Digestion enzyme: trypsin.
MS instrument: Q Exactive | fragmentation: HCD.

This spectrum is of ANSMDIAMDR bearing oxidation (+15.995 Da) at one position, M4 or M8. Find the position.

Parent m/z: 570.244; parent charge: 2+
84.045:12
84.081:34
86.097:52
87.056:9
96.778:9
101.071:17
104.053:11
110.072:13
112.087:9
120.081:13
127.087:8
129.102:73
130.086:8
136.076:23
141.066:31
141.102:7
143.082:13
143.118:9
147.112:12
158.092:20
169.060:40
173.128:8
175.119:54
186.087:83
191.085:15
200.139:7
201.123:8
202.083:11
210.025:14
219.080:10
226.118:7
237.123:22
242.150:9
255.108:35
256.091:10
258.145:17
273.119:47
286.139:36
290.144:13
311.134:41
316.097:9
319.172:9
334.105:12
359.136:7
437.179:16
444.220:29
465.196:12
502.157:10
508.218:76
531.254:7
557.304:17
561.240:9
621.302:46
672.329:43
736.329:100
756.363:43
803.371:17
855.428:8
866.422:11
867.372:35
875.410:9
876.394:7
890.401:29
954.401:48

y4 at 508.218, y5 at 621.302 and y6 at 736.329 can be matched with the modification on M8, but not with it on M4. The modification is assigned to M8: ANSMDIAM(ox)DR.

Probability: 99%
Peak identities: 86.097 -> immonium L/I, 87.056 -> immonium N, 104.053 -> immonium M, 112.087 -> immonium R-NH3, 158.092 -> a2, 169.060 -> b2-NH3, 175.119 -> y1, 186.087 -> b2, 191.085 -> SM-CO internal, 202.083 -> NS internal, 219.080 -> SM internal, 255.108 -> b3-H2O, 256.091 -> b3-NH3, 273.119 -> b3, 290.144 -> y2, 316.097 -> SMD-H2O internal, 334.105 -> SMD internal, 437.179 -> y3, 444.220 -> y4-CH4SO, 502.157 -> b5-NH3, 508.218 -> y4, 557.304 -> y5-CH4SO, 561.240 -> precursor-H2O²⁺, 621.302 -> y5, 672.329 -> y6-CH4SO, 736.329 -> y6, 803.371 -> y7-CH4SO, 867.372 -> y7, 890.401 -> y8-CH4SO, 954.401 -> y8